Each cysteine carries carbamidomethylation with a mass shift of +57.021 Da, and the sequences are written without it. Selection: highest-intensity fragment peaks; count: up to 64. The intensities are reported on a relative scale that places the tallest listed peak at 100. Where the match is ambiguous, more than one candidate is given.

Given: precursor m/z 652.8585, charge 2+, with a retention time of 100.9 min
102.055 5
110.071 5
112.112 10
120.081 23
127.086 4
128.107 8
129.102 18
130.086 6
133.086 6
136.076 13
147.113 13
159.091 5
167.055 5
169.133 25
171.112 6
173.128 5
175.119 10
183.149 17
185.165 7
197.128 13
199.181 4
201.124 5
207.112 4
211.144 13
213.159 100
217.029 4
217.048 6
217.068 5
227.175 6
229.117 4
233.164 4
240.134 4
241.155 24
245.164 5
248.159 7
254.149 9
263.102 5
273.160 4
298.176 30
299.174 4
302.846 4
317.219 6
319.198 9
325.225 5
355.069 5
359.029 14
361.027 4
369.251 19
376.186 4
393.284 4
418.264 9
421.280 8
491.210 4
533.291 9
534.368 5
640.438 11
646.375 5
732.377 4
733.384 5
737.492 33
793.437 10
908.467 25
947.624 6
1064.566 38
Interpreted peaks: 147.113 y1 +K, 248.159 y2 +T, 319.198 y3 +A, 418.264 y4 +V, 533.291 y5 +D, 646.375 y6 +I, 793.437 y7 +F, 908.467 y8 +D, 1064.566 y10 +GV, 241.155 b2 +(+26)-TL, 298.176 b3 +G, 129.102 y1-H2O, 130.086 y1-NH3, 213.159 a2, 171.112 internal LG, 201.124 internal ID-CO, 229.117 internal ID, 263.102 internal DF, 376.186 internal DFI, 491.210 internal DFID, 120.081 imm. F
What it could be:
- (+26)-TLGVDFIDVATK [65%]
Precursor neutral mass: 1303.702 Da

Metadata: Sample source (organism): Mus musculus. Recorded for this sample: strain: C57BL/6; material: jejunum enterocytes. Proteolytic enzyme: trypsin. Method used for fragmentation: HCD.